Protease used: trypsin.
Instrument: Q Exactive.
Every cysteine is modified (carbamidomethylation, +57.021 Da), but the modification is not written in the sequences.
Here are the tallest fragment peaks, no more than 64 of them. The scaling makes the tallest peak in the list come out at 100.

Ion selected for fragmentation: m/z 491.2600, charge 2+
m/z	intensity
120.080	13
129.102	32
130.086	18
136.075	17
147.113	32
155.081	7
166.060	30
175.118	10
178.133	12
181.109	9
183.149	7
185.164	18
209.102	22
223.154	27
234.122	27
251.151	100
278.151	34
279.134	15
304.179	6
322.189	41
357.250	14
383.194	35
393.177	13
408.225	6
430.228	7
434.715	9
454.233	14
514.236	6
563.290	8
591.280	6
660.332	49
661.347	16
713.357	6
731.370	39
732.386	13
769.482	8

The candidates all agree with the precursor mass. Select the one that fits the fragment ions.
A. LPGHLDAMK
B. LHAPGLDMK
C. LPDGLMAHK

Answer: B
Ion types: b and y; matched: 3 for A, 9 for B and 3 for C.

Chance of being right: 99%
Explained peaks: 147.113 y1+, 278.151 y2+, 393.177 y3+, 563.290 y5+, 660.332 y6+, 731.370 y7+, 434.715 y8++, 251.151 b2+, 322.189 b3+, 129.102 y1-H2O+, 130.086 y1-NH3+, 713.357 y7-H2O+, 304.179 b3-H2O+, 223.154 a2+, 155.081 internal-PG, 181.109 internal-HA-CO, 209.102 internal-HA